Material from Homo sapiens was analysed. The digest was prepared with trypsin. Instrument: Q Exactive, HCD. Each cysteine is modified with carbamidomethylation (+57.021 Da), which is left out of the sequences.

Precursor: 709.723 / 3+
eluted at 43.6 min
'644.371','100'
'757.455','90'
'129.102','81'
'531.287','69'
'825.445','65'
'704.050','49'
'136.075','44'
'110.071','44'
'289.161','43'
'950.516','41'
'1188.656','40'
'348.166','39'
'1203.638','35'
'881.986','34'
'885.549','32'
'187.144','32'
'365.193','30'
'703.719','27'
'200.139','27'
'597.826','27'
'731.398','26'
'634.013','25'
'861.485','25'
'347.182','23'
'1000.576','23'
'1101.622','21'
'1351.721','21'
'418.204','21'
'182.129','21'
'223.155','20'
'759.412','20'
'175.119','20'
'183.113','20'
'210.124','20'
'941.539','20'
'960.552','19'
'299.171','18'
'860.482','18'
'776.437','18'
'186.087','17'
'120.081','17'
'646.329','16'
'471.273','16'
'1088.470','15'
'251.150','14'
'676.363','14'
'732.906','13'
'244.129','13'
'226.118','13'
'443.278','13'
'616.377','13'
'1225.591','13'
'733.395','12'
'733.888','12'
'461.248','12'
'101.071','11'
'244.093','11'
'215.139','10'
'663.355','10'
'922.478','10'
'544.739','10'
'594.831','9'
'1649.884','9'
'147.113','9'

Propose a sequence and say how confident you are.
1. QVHIGQLYSTDKLIIENR [confident]

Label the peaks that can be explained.
644.371 y5 | 757.455 y6 | 531.287 y4 | 825.445 y14^2+ | 704.050 precursor-NH3^3+ | 136.075 imm. Y | 110.071 imm. H | 289.161 y2 | 950.516 y16^2+ | 1188.656 y10 | 348.166 b3-NH3 | 881.986 y15^2+ | 885.549 y7 | 365.193 b3 | 703.719 precursor-H2O^3+ | 200.139 a2 | 634.013 y16^3+ | 347.182 b3-H2O | 1000.576 y8 | 1101.622 y9 | 1351.721 y11 | 418.204 y3 | 223.155 int HI-CO | 759.412 b7-NH3 | 175.119 y1 | 210.124 b2-H2O | 299.171 int IGQ | 776.437 b7 | 186.087 int GQ | 646.329 b6-NH3 | 251.150 int HI | 676.363 y11^2+ | 732.906 y12^2+ | 244.129 int DK | 443.278 y7^2+ | 1225.591 b11-NH3 | 733.395 b13-H2O^2+ | 733.888 b13-NH3^2+ | 461.248 b4-NH3 | 101.071 a1 | 244.093 int EN | 663.355 b6 | 922.478 b8-NH3 | 594.831 y10^2+ | 1649.884 y14